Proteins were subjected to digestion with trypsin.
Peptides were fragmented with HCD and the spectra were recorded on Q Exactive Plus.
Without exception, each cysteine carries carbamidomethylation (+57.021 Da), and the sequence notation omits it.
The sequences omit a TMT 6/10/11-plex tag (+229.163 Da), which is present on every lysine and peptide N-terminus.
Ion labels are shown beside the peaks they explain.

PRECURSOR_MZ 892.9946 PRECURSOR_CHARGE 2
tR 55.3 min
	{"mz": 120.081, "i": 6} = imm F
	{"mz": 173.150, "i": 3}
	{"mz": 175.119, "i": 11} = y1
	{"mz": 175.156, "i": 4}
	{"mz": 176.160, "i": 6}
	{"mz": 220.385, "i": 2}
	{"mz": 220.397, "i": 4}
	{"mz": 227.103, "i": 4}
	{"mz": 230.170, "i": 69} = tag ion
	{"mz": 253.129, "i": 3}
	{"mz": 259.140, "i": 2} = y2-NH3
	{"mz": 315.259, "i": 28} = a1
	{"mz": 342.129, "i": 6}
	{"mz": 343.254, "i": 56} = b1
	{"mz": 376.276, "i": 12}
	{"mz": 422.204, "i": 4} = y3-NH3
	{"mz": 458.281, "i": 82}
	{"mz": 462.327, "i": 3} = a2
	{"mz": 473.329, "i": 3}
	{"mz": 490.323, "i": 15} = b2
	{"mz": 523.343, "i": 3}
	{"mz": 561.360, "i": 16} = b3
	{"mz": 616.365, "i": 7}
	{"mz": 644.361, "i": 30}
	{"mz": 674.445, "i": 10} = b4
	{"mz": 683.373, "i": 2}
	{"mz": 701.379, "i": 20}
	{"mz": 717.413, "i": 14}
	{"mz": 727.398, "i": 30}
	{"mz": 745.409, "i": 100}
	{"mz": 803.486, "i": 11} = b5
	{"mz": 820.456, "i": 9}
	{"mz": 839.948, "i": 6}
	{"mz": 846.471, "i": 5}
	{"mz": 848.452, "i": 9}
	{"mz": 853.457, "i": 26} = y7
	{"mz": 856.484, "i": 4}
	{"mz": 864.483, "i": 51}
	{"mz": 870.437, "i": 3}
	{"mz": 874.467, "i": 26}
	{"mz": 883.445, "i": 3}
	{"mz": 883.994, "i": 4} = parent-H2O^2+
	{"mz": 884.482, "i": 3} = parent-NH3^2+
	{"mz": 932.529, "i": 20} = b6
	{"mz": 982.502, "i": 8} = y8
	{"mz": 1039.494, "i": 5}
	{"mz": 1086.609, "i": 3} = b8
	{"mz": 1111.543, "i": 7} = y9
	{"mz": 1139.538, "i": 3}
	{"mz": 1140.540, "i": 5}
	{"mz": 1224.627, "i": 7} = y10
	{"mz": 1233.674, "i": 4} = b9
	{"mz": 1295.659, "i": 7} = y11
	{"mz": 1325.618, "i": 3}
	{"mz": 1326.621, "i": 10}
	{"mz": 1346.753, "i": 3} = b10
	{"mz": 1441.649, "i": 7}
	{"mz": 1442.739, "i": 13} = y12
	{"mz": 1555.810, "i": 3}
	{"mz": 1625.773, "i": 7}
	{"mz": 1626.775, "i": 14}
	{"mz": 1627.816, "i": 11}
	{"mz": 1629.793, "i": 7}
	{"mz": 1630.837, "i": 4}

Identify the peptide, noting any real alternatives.
LFALEEPGFIYTR (99%)

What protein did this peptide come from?
Aminotransferase class V-fold PLP-dependent enzyme (E8L03_00025, A0ABX6N9W3), residues 45 to 57; number of other genes with the same peptide: 1.

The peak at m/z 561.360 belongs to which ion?
The ion b3 gives the peak at m/z 561.360; it corresponds to the first 3 residues (LFA), charge 1+.

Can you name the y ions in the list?
y1, y7, y8, y9, y10, y11 and y12.

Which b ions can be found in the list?
b1, b2, b3, b4, b5, b6, b8, b9 and b10.